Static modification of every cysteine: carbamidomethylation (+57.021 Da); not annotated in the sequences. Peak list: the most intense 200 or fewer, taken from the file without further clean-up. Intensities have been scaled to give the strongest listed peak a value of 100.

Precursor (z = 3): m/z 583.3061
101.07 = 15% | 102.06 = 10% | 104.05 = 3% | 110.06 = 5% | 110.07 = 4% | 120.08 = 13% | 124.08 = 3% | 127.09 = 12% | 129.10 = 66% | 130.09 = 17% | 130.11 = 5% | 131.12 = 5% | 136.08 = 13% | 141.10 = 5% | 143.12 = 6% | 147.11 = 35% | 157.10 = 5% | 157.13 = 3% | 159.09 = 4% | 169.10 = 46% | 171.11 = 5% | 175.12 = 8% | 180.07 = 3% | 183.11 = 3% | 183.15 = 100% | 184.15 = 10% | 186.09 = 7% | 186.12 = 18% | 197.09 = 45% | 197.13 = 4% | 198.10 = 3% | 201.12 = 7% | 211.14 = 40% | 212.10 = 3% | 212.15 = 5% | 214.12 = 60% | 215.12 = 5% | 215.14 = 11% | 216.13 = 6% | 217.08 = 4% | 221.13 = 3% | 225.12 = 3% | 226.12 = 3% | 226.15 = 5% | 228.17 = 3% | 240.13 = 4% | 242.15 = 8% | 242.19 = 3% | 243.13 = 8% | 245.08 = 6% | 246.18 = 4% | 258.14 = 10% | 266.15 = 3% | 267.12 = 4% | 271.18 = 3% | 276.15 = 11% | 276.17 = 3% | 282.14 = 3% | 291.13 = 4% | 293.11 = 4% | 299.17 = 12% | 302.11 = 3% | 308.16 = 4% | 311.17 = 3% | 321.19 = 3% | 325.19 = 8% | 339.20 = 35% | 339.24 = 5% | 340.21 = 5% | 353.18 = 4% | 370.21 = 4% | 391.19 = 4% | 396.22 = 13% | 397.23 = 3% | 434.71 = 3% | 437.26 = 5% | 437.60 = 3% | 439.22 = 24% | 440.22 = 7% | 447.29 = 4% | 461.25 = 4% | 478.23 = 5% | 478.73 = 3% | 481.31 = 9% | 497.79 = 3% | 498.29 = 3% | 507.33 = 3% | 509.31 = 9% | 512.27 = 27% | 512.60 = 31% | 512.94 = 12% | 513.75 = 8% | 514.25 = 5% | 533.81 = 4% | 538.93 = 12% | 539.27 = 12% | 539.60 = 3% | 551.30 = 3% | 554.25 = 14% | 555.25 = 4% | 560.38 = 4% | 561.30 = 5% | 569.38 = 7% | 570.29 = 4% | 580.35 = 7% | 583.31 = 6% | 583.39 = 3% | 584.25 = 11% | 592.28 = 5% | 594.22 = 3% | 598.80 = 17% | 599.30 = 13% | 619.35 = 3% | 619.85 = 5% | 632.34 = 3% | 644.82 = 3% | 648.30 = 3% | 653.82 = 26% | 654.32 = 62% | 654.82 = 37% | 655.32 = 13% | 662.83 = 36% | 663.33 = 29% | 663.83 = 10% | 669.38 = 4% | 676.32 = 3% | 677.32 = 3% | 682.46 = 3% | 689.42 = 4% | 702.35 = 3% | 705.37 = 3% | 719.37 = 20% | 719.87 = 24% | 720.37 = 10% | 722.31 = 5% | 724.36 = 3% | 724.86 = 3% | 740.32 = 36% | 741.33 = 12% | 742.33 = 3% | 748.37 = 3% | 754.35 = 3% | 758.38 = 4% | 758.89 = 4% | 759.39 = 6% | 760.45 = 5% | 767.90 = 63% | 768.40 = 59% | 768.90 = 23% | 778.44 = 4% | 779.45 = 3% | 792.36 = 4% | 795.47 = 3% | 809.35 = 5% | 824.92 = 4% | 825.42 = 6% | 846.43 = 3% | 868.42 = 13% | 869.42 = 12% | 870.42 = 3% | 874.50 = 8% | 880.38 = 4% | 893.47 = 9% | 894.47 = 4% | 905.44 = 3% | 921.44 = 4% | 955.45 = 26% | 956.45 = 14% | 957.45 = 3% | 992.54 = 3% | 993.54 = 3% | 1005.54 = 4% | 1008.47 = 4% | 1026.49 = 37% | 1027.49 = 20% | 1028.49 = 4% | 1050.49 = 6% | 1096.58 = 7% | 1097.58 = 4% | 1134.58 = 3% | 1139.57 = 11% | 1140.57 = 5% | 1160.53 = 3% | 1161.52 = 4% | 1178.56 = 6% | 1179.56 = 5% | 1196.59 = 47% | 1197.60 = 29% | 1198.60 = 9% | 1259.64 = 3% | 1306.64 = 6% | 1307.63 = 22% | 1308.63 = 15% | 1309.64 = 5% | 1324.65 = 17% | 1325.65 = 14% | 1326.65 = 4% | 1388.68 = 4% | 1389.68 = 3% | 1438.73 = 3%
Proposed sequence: VNPIQGLASKWDYEK (prob. 0.99)
Mods: none
Formula: C80H122N20O24
Monoisotopic mass: 1746.8941 Da
Precursor mass error: +1.4 ppm
Bond coverage: 14 of 14
Protein: Cytochrome c oxidase subunit 4 isoform 1, mitochondrial (COX4I1, P13073)
Measured neutral mass: 1746.896 Da
Annotation:
101.07 → imm(Q)
102.06 → imm(E)
129.10 → y1-H2O
130.09 → y1-NH3
130.11 → y1-H2O iso1
136.08 → imm(Y)
143.12 → int(GL-CO)
147.11 → y1
159.09 → imm(W)
171.11 → int(GL)
183.15 → int(PI-CO)
184.15 → int(PI-CO) iso1
186.09 → int(QG)
186.12 → a2
197.09 → b2-NH3
198.10 → b2-NH3 iso1
211.14 → int(PI)
212.10 → int(NP)
212.15 → int(PI) iso1
214.12 → b2
215.12 → b2 iso1
216.13 → int(SK)
242.15 → int(IQ)
258.14 → y2-H2O
276.15 → y2
293.11 → int(YE)
299.17 → int(IQG)
302.11 → int(WD)
311.17 → b3
325.19 → int(NPI)
339.20 → int(PIQ)
340.21 → int(PIQ) iso1
370.21 → int(QGLA)
396.22 → int(PIQG)
397.23 → int(PIQG) iso1
434.71 → y6++
439.22 → y3
440.22 → y3 iso1
478.23 → y7++
478.73 → y7++ iso1
509.31 → int(PIQGL)
512.27 → y13+++
512.60 → y13+++ iso1
512.94 → y13+++ iso2
513.75 → y8++
514.25 → y8++ iso1
554.25 → y4
555.25 → y4 iso1
570.29 → y9++
580.35 → int(PIQGLA)
583.31 → prec+++
594.22 → int(WDYE)
598.80 → y10++
599.30 → y10++ iso1
653.82 → y11-H2O++
654.32 → y11-NH3++
654.82 → y11-NH3++ iso1
655.32 → y11-NH3++ iso2
662.83 → y11++
663.33 → y11++ iso1
663.83 → y11++ iso2
719.37 → y12++
719.87 → y12++ iso1
720.37 → y12++ iso2
722.31 → y5-H2O
740.32 → y5
741.33 → y5 iso1
742.33 → y5 iso2
758.89 → y13-H2O++
759.39 → y13-NH3++
767.90 → y13++
768.40 → y13++ iso1
768.90 → y13++ iso2
824.92 → y14++
825.42 → y14++ iso1
868.42 → y6
869.42 → y6 iso1
870.42 → y6 iso2
955.45 → y7
956.45 → y7 iso1
957.45 → y7 iso2
1008.47 → y8-H2O
1026.49 → y8
1027.49 → y8 iso1
1028.49 → y8 iso2
1139.57 → y9
1140.57 → y9 iso1
1196.59 → y10
1197.60 → y10 iso1
1198.60 → y10 iso2
1306.64 → y11-H2O
1307.63 → y11-NH3
1308.63 → y11-NH3 iso1
1309.64 → y11-NH3 iso2
1324.65 → y11
1325.65 → y11 iso1
1326.65 → y11 iso2

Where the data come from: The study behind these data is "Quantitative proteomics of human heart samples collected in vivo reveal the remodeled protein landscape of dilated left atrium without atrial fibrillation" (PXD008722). Sample origin: Homo sapiens. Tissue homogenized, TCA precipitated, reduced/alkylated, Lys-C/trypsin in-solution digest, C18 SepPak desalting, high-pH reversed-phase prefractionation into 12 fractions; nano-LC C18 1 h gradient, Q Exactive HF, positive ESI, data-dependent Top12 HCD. Conditions of this sample: material: right atrium biopsy; clinical group: mitral valve regurgitation; fraction: 4. Protease for the digest: trypsin. Fragmentation by HCD.